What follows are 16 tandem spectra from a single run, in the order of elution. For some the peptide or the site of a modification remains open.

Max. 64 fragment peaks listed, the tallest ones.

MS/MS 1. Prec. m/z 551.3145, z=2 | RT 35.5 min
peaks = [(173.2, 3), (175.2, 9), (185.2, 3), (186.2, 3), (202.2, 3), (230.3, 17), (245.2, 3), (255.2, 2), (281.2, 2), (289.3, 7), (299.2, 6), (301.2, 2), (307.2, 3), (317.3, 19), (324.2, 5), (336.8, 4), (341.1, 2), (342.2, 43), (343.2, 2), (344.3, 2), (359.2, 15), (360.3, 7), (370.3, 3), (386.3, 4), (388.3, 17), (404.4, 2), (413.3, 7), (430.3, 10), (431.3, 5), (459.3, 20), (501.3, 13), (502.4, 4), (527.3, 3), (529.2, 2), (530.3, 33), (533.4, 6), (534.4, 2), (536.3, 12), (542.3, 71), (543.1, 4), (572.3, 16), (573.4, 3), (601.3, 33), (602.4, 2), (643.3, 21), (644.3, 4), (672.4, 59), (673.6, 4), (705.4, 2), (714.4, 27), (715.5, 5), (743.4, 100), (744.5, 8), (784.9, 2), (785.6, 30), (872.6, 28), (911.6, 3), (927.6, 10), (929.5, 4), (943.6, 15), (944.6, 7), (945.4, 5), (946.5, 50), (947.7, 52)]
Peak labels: 743.4 is b7, 542.3 is prec-H2O++, 672.4 is b6, 342.2 is y3-NH3, 601.3 is b5, 530.3 is b4, 785.6 is y9, 714.4 is y8, 643.3 is y7, 459.3 is b3, 317.3 is b1, 388.3 is b2, 572.3 is y6, 359.2 is y3, 501.3 is y5, 927.6 is b9, 430.3 is y4, 175.2 is y1, 744.5 is b7 isotope, 413.3 is y4-NH3, 289.3 is a1, 644.3 is y7 isotope, 370.3 is b2-H2O, 245.2 is y2-NH3, 602.4 is b5 isotope
Possible identities:
1) (+229.16)-SAAAAAAPSR (0.99)
Precursor error: +0.3 ppm; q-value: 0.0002; Protein's organism: Paratrimastix pyriformis

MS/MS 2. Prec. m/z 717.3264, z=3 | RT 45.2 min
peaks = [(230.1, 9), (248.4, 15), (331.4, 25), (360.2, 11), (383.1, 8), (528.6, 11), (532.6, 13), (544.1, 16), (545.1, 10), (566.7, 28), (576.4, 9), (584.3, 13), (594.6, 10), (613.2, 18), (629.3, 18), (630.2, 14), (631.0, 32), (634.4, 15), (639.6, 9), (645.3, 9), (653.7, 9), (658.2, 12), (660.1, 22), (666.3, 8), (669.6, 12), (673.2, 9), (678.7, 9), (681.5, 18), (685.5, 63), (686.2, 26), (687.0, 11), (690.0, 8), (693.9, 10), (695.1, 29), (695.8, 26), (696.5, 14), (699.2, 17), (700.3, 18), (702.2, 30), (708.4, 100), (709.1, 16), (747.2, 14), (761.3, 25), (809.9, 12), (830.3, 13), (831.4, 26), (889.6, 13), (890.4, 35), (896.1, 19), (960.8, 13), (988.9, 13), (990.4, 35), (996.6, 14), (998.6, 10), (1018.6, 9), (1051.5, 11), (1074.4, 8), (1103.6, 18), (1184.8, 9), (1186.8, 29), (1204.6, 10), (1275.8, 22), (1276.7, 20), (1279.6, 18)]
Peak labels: 631.0 is y12++, 702.2 is b11++, 566.7 is y11++ or b9++, 831.4 is b13++, 695.8 is y13++, 761.3 is y14++, 896.1 is b14++, 629.3 is b4, 747.2 is y7, 360.2 is y4, 1018.6 is b7 or y9
Possible identities:
1) (+229.16)-AQAEMEEGGRDEEEAGGR (0.90)
Precursor error: +1.3 ppm; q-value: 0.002; Protein's organism: Paratrimastix pyriformis

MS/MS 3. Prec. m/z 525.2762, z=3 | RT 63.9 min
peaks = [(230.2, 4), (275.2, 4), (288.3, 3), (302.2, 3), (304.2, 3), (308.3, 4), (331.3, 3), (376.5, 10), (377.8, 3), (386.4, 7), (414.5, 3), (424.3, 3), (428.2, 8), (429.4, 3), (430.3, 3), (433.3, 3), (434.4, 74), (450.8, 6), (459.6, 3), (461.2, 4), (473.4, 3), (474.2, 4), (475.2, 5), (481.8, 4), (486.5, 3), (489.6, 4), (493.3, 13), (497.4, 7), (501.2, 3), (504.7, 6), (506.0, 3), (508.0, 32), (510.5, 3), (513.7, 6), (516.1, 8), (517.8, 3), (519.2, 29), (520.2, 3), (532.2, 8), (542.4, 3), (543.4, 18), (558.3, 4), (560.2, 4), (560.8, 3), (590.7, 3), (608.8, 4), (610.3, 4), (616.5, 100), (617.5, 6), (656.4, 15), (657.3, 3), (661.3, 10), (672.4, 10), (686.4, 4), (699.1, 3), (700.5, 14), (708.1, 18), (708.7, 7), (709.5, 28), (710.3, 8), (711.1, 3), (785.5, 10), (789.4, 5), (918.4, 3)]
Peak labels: 519.2 is prec-H2O+++, 543.4 is b3, 656.4 is b4, 700.5 is b10++, 661.3 is y5, 785.5 is b5, 376.5 is y9-H2O+++ or y9-NH3+++, 532.2 is y4, 789.4 is y6, 475.2 is y3, 918.4 is y7, 657.3 is b4 isotope
Possible identities:
1) (+229.16)-AEIIEQEGYHR (0.99)
Precursor error: -2.0 ppm; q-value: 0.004; Protein's organism: Paratrimastix pyriformis

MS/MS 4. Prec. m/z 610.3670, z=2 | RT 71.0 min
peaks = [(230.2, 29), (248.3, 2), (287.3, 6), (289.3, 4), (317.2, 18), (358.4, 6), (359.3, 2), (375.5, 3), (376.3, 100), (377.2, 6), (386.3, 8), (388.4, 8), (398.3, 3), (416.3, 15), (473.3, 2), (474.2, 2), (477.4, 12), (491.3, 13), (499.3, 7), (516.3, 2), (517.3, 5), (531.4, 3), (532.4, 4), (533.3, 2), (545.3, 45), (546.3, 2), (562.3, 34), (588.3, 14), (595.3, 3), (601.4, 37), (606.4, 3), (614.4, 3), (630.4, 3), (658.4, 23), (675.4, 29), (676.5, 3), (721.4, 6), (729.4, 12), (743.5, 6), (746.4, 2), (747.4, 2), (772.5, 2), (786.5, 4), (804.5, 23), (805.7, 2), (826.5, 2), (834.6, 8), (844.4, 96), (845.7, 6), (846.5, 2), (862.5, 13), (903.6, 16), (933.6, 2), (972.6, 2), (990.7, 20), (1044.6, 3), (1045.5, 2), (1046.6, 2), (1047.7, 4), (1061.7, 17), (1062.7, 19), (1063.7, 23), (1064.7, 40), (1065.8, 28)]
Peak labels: 376.3 is y1, 844.4 is b6, 545.3 is b3, 601.4 is prec-H2O++, 562.3 is y3, 675.4 is y4, 804.5 is y5, 658.4 is b4, 317.2 is b1, 903.6 is y6, 416.3 is b2, 491.3 is y2, 729.4 is b5, 388.4 is a2, 377.2 is y1 isotope, 517.3 is a3, 786.5 is y5-H2O, 289.3 is a1, 630.4 is a4, 398.3 is b2-H2O, 676.5 is y4 isotope, 546.3 is b3 isotope, 473.3 is y2-H2O, 826.5 is b6-H2O
Possible identities:
1) (+229.16)-SVEIADK(+229.16) (0.99)
Precursor error: -2.5 ppm; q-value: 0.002; Protein's organism: Paratrimastix pyriformis

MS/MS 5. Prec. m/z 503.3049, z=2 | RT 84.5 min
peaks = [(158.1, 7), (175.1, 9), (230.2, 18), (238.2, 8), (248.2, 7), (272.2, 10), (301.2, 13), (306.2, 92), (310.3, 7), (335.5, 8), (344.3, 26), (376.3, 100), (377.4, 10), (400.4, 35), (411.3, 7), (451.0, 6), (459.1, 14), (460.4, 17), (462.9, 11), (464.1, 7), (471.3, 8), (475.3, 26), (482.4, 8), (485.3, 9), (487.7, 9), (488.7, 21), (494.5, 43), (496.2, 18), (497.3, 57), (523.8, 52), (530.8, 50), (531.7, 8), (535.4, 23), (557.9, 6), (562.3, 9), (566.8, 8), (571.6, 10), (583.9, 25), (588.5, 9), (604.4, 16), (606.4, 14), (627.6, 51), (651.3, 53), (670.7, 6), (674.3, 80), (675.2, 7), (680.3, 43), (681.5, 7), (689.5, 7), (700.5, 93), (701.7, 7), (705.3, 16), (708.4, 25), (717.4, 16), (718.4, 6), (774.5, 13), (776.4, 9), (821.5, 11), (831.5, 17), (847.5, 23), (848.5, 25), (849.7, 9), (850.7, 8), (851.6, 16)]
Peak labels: 494.5 is prec-H2O++, 400.4 is b2, 230.2 is y5++, 831.5 is b7, 604.4 is b4, 717.4 is b5, 705.3 is y7, 459.1 is y5, 606.4 is y6, 301.2 is b1, 774.5 is b6, 272.2 is y3-NH3, 175.1 is y1, 689.5 is a5, 158.1 is y1-NH3, 718.4 is b5 isotope
Possible identities:
1) (+229.16)-AVFGLGGR (0.90)
Precursor error: -1.7 ppm; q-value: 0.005; Protein's organism: Paratrimastix pyriformis

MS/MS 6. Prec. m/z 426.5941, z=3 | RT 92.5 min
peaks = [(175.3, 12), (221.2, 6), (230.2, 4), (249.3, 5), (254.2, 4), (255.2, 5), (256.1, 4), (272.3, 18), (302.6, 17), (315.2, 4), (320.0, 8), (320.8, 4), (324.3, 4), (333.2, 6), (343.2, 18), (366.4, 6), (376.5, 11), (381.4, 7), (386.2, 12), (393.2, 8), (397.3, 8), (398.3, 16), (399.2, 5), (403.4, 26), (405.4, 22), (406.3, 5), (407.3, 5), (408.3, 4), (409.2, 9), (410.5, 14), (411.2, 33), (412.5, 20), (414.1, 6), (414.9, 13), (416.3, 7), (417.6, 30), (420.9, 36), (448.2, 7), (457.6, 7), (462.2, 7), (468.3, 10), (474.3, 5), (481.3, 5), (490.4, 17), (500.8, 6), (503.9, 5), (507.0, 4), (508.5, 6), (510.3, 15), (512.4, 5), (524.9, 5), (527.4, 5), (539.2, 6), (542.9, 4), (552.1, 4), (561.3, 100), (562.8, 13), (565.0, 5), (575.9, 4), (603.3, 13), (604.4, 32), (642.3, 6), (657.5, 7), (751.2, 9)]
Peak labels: 420.9 is prec-H2O+++, 411.2 is y3-NH3, 604.4 is b3, 343.2 is b1, 272.3 is y2, 490.4 is b2, 510.3 is y4-NH3, 175.3 is y1, 376.5 is b4++, 468.3 is y7++, 527.4 is y4
Possible identities:
1) (+229.16)-LFNFVRPR (0.99)
Precursor error: -0.2 ppm; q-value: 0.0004; Protein's organism: Paratrimastix pyriformis

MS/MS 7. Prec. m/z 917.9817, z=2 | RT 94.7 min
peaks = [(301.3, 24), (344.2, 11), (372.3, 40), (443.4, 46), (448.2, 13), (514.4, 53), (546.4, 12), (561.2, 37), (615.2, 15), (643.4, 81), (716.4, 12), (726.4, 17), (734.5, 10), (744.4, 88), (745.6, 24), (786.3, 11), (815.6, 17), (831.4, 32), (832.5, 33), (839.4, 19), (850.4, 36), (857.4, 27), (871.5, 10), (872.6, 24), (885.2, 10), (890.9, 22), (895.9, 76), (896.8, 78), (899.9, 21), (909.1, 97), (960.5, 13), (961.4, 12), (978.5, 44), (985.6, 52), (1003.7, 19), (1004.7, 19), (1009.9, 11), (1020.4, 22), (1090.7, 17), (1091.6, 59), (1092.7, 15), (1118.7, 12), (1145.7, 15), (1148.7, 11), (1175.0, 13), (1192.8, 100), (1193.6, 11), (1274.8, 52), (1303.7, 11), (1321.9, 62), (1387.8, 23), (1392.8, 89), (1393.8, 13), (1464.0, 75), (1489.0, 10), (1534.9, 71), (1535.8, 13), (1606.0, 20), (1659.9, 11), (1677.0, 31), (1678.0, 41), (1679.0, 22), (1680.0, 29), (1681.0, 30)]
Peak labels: 1192.8 is y10, 909.1 is prec-H2O++, 1392.8 is y12, 744.4 is b6, 643.4 is b5, 1464.0 is y13, 1534.9 is y14, 1321.9 is y11, 1091.6 is y9, 514.4 is b4, 985.6 is b8, 1274.8 is b10, 443.4 is b3, 978.5 is y8, 372.3 is b2, 561.2 is y5, 850.4 is y7, 857.4 is b7, 745.6 is b6 isotope, 301.3 is b1, 1387.8 is b11, 839.4 is b7-H2O, 726.4 is b6-H2O, 1145.7 is b9, 1092.7 is y9 isotope, 960.5 is y8-H2O, 1535.8 is y14 isotope, 448.2 is y4, 1393.8 is y12 isotope, 716.4 is a6, 546.4 is y9++, 344.2 is a2, 1193.6 is y10 isotope, 1303.7 is y11-H2O, 1489.0 is b12
Possible identities:
1) (+229.16)-AAAAETLQC(+57.02)ELTTAR (0.99)
Precursor error: +1.7 ppm; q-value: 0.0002; Protein's organism: Paratrimastix pyriformis

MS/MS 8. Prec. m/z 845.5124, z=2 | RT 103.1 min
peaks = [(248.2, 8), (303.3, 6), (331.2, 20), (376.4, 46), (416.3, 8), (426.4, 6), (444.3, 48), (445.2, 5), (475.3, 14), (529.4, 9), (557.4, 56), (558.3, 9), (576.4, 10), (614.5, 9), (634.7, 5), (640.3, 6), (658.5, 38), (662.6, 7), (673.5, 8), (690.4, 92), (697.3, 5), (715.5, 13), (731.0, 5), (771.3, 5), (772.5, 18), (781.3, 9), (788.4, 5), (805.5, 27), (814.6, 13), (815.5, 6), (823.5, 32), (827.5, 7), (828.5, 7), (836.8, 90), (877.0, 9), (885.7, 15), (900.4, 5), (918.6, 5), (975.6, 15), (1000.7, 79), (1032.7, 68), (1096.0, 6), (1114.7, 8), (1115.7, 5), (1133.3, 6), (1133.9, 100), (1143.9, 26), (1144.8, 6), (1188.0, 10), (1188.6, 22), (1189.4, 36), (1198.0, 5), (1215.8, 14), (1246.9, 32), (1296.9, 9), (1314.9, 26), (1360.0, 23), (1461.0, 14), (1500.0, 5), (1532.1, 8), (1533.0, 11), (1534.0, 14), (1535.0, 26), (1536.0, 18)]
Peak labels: 1133.9 is y9, 690.4 is y4, 836.8 is prec-H2O++, 1000.7 is b8, 1032.7 is y8, 557.4 is b3, 444.3 is b2, 376.4 is y1, 658.5 is b4, 1246.9 is y10, 805.5 is y5, 1314.9 is b11, 1360.0 is y11, 331.2 is b1, 772.5 is b6, 885.7 is b7, 975.6 is y7, 475.3 is y2, 1215.8 is b10, 715.5 is b5, 576.4 is y3, 529.4 is a3, 558.3 is b3 isotope, 1296.9 is b11-H2O, 416.3 is a2, 673.5 is y4-NH3, 1114.7 is b9, 426.4 is b2-H2O, 640.3 is b4-H2O, 303.3 is a1, 445.2 is b2 isotope, 918.6 is y6, 788.4 is y5-NH3
Possible identities:
1) (+229.16)-TLITGGLDNTVK(+229.16) (0.99)
Precursor error: +1.4 ppm; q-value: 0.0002; Protein's organism: Paratrimastix pyriformis

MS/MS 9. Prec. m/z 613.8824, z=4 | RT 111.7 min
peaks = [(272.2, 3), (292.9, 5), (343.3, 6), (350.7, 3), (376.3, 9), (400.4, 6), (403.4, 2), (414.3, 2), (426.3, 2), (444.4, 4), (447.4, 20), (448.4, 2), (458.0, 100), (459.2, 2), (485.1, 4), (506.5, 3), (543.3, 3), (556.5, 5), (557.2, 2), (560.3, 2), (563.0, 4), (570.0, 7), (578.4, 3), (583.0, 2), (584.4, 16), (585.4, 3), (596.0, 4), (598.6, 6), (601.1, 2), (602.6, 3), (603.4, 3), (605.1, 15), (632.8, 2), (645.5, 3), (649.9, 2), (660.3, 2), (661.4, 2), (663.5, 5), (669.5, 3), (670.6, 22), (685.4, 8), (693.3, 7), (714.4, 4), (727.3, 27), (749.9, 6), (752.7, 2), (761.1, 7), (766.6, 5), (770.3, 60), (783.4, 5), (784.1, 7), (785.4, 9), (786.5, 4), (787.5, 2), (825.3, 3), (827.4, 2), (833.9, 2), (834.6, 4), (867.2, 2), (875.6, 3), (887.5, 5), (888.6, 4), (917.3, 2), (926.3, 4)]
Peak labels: 458.0 is b4++, 770.3 is y12++, 727.3 is b9++, 670.6 is b8++, 447.4 is y2, 584.4 is y3, 376.3 is y1, 685.4 is y4, 887.5 is y6, 585.4 is y3 isotope, 448.4 is y2 isotope
Possible identities:
1) (+229.16)-K(+229.16)LVDPLTNLITTTHAK(+229.16) (0.99)
Precursor error: -1.2 ppm; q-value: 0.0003; Protein's organism: Paratrimastix pyriformis

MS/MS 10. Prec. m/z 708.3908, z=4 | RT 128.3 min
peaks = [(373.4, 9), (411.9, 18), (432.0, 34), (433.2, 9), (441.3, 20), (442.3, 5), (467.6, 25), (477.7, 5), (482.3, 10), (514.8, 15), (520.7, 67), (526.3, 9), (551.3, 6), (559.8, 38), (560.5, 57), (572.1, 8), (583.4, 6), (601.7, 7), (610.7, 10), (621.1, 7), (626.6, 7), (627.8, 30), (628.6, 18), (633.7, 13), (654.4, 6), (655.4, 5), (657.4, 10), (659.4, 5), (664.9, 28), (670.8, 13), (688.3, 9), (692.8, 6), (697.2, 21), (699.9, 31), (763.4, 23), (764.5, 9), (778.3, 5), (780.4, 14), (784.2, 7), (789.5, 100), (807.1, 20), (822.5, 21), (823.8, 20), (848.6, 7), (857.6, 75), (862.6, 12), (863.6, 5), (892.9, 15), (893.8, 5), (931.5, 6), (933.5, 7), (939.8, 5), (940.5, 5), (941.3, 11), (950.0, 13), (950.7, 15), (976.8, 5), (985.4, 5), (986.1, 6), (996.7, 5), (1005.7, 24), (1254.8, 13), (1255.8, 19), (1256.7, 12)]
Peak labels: 789.5 is b11++, 559.8 is b9++, 432.0 is b6++, 627.8 is y12++, 763.4 is b5, 822.5 is y8, 411.9 is y8++, 892.9 is y15++, 1254.8 is y12, 633.7 is y16+++, 862.6 is b6, 482.3 is y4, 764.5 is b5 isotope, 933.5 is b7, 654.4 is y6, 583.4 is y5, 931.5 is b14++, 863.6 is b6 isotope, 940.5 is y16-H2O++
Possible identities:
1) (+229.16)-DFLSAVANATK(+229.16)PGMM(+15.99)PAATPLPR (0.65)
2) (+229.16)-DFLSAVANATK(+229.16)PGM(+15.99)MPAATPLPR (0.30)
These differ only in where the modification sits.
Protein's organism: Paratrimastix pyriformis

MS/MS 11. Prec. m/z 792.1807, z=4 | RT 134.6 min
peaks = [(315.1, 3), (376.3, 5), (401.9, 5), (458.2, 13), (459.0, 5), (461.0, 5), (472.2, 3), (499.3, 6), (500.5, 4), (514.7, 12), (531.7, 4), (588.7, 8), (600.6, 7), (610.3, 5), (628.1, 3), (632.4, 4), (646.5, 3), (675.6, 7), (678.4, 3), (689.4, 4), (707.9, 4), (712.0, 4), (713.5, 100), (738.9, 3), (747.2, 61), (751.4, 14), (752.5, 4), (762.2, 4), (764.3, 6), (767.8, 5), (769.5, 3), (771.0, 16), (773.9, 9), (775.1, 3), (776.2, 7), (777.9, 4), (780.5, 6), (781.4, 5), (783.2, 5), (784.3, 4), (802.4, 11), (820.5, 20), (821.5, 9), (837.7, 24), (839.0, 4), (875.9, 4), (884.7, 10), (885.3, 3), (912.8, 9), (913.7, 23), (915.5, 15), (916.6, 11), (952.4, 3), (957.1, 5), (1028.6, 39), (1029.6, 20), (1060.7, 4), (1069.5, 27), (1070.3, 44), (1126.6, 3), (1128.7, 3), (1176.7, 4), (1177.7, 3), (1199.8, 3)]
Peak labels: 713.5 is y19+++, 747.2 is y13++, 1028.6 is b8, 1069.5 is y19++, 837.7 is b14++, 820.5 is y14++, 1029.6 is b8 isotope, 915.5 is b7, 751.4 is y20+++, 458.2 is b7++, 514.7 is b8++, 916.6 is b7 isotope, 802.4 is b6, 884.7 is y15++, 912.8 is b16-H2O++ or y16++, 610.3 is y3, 376.3 is y1, 632.4 is b4, 689.4 is b5
Possible identities:
1) (+229.16)-GEESGLILPESGQFPAFSVAGPGVPHK(+229.16) (0.99)
Precursor error: +0.8 ppm; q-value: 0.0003; Protein's organism: Paratrimastix pyriformis

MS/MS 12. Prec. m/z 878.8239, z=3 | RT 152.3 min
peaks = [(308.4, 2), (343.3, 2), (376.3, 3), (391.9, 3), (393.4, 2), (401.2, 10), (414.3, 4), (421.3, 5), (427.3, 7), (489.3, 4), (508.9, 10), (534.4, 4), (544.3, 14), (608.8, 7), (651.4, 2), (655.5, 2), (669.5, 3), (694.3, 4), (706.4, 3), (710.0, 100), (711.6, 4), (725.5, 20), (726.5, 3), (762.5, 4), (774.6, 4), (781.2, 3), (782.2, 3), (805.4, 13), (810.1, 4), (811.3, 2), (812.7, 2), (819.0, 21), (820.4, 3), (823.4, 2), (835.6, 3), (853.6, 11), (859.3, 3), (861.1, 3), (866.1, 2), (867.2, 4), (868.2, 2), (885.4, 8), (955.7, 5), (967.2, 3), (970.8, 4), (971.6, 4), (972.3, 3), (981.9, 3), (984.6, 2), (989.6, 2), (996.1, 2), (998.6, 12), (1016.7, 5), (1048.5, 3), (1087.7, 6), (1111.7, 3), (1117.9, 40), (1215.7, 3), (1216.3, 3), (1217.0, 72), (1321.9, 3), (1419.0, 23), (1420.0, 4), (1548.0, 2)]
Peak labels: 710.0 is y12++, 1117.9 is b19++, 1419.0 is y12, 819.0 is b14++, 725.5 is y6, 544.3 is b9++, 998.6 is y8, 853.6 is b7, 508.9 is b8++, 401.2 is y3, 885.4 is y7, 1087.7 is b9, 1016.7 is b8, 955.7 is b16++, 762.5 is b13++, 774.6 is y13++, 1420.0 is y12 isotope, 414.3 is b2, 1321.9 is y11, 726.5 is y6 isotope, 669.5 is b5, 835.6 is b7-H2O, 1111.7 is y9, 1548.0 is y13, 651.4 is b5-H2O, 343.3 is b1
Possible identities:
1) (+229.16)-LAPGTIAYAEPPLLLC(+57.02)PNLPER (0.99)
Precursor error: +1.7 ppm; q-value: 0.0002; Protein's organism: Paratrimastix pyriformis

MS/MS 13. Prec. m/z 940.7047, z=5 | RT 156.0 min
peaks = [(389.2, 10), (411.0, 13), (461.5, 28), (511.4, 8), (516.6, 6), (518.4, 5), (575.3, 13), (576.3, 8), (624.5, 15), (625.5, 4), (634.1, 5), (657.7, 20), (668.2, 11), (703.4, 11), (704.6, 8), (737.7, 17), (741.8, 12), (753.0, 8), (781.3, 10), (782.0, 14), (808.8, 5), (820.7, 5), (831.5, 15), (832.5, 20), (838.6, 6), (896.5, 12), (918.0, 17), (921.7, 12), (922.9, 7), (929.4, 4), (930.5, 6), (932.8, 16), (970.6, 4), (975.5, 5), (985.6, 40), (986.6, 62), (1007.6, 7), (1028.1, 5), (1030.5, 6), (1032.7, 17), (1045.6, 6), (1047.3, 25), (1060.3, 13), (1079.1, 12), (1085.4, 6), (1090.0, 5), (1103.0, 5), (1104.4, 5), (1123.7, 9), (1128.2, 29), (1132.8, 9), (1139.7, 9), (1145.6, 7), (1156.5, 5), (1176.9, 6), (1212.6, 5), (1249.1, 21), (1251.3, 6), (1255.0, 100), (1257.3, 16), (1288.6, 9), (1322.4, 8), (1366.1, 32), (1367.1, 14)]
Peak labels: 985.6 is b14++, 1366.1 is y26++, 737.7 is b5, 624.5 is b4, 831.5 is y7, 575.3 is y5, 921.7 is b7-H2O, 896.5 is y16++, 703.4 is y6, 389.2 is y3, 753.0 is y13++, 511.4 is b3, 922.9 is b7-H2O isotope, 1145.6 is y30+++, 838.6 is b6, 1045.6 is y9, 975.5 is y18++, 820.7 is b6-H2O, 518.4 is y4, 625.5 is b4 isotope
Possible identities:
1) (+229.16)-APILITTPMVQSMK(+229.16)PGSVIVDLASETGGNC(+57.02)QLTQQGETIR (0.99)
Precursor error: +1.5 ppm; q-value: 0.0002; Protein's organism: Paratrimastix pyriformis

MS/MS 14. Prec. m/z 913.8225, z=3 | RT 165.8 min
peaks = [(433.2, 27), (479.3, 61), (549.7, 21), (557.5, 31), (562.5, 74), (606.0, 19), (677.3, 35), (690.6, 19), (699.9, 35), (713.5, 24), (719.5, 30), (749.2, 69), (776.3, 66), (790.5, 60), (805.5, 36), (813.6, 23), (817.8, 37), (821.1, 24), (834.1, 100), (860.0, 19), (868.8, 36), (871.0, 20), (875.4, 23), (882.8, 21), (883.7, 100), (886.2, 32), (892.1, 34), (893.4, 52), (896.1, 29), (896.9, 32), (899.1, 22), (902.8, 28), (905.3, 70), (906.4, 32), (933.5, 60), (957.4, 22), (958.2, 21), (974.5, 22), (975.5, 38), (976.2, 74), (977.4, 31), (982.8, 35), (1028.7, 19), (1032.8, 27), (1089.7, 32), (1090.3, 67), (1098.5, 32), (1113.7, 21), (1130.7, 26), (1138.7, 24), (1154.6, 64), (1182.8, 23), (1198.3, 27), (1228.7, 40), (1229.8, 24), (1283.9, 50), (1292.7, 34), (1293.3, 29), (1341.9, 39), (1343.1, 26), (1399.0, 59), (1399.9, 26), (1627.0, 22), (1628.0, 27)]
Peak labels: 562.5 is y3, 905.3 is y6, 1154.6 is b19++, 790.5 is y5, 1399.0 is b11 or y11, 1228.7 is y9 or b9, 1341.9 is b10 or y10, 975.5 is b16++, 677.3 is y4, 699.9 is y11++ or b11++, 892.1 is y15++, 1089.7 is b18++, 906.4 is y6 isotope, 557.5 is y8++, 1628.0 is b13 isotope, 433.2 is y2, 1138.7 is y19++, 957.4 is b6, 1627.0 is b13, 1113.7 is y8, 882.8 is b14++, 1028.7 is b7
Possible identities:
1) (+229.16)-FSFQFAASLLGLDHADLDEGK(+229.16) (0.99)
Precursor error: +4.9 ppm; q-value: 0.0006; Protein's organism: Paratrimastix pyriformis

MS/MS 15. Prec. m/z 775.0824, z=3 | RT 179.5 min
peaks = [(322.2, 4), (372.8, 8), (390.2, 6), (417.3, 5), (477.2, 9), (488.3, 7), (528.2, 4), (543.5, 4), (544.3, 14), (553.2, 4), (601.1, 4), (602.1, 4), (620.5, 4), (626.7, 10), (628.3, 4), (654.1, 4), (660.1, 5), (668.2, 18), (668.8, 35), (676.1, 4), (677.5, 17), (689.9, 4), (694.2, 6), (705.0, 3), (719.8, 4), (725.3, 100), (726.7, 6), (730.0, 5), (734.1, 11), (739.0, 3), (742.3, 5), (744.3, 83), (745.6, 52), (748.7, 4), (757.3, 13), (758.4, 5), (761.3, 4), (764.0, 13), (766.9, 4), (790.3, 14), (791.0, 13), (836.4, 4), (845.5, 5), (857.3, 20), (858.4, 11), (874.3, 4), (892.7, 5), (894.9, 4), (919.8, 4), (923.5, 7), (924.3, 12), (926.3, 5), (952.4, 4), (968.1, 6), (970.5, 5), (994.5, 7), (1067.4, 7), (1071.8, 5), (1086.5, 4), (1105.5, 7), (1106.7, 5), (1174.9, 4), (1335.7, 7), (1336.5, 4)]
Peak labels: 725.3 is b10-H2O++ or b10-NH3++, 744.3 is y8, 668.8 is b9-H2O++, 857.3 is y9, 677.5 is b9++, 790.3 is b4, 924.3 is b14++, 858.4 is y9 isotope, 734.1 is b10++, 626.7 is b8++, 477.2 is y5, 1105.5 is b7, 390.2 is y4, 970.5 is y10
Possible identities:
1) (+229.16)-TIC(+57.02)WDSLFTLIPAVSAGSR (0.90)
Precursor error: +0.4 ppm; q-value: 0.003; Protein's organism: Paratrimastix pyriformis

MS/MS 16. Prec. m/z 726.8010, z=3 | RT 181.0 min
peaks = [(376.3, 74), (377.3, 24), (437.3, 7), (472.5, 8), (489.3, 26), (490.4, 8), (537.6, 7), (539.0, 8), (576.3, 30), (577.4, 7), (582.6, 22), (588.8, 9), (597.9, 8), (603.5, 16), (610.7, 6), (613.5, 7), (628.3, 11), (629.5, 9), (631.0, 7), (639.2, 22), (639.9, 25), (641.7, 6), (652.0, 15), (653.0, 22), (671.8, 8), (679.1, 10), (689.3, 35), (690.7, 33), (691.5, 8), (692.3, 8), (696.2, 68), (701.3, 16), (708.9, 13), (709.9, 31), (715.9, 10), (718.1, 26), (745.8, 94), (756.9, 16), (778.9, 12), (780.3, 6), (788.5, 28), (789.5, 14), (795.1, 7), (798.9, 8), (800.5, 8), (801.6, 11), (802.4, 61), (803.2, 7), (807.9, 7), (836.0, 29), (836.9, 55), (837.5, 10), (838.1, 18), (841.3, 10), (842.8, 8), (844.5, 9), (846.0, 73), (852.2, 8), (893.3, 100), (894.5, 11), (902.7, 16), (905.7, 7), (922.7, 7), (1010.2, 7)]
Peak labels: 745.8 is b12++, 376.3 is y1, 846.0 is b14++, 696.2 is b11++, 802.4 is b13++, 689.3 is y4, 576.3 is y3, 788.5 is y5, 489.3 is y2, 377.3 is y1 isotope, 639.2 is b10++, 789.5 is y5 isotope, 628.3 is b4, 490.4 is y2 isotope, 613.5 is y9++, 577.4 is y3 isotope
Possible identities:
1) (+229.16)-ALTLPLDPNLLVISLK(+229.16) (0.99)
Precursor error: +0.3 ppm; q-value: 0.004; Protein's organism: Paratrimastix pyriformis

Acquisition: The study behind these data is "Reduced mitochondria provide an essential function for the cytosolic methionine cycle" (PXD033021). The sample comes from Paratrimastix pyriformis. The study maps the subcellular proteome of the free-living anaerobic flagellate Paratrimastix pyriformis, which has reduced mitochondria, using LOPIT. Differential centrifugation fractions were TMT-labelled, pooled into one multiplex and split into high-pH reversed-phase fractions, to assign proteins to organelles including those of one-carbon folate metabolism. Conditions of this sample: material: cells; tmt channels: differential centrifugation subcellular fractions (LOPIT). Proteins were digested with trypsin. MS2 spectra: CID, acquired on Orbitrap Fusion. Fragments were measured at unit resolution, so match them within 0.5 m/z.